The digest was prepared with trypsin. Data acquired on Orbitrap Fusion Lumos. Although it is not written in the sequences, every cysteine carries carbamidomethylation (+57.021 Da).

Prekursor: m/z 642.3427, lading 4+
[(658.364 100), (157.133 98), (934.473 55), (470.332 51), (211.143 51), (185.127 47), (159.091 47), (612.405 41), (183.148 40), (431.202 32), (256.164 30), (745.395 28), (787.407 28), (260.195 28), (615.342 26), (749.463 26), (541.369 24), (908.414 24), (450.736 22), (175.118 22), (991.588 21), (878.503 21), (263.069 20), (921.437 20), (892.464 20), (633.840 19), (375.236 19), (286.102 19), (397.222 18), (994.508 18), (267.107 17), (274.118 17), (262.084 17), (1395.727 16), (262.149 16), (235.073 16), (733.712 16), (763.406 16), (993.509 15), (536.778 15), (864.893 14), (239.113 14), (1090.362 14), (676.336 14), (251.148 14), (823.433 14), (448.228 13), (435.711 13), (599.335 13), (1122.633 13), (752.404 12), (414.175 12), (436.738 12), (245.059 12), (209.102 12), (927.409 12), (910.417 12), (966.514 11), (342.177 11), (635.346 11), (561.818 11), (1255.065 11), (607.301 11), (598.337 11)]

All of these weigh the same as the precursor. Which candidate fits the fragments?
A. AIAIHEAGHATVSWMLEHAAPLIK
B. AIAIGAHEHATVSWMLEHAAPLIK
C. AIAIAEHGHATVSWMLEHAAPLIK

It's A: AIAIHEAGHATVSWMLEHAAPLIK.

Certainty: almost certain, 99%
Peak labels: 260.195 is y2, 470.332 is y4, 541.369 is y5, 612.405 is y6, 749.463 is y7, 375.236 is y7 2+, 878.503 is y8, 991.588 is y9, 1122.633 is y10, 561.818 is y10 2+, 1395.727 is y12, 966.514 is y18 2+, 185.127 is b2, 256.164 is b3, 635.346 is b6, 763.406 is b8, 450.736 is b9 2+, 536.778 is b11 2+, 745.395 is b8-H2O, 157.133 is a2, 183.148 is int(PL-CO), 209.102 is int(HA), 211.143 is int(PL), 239.113 is int(HE-CO), 251.148 is int(IH), 267.107 is int(HE), 274.118 is int(SW), 159.091 is imm. W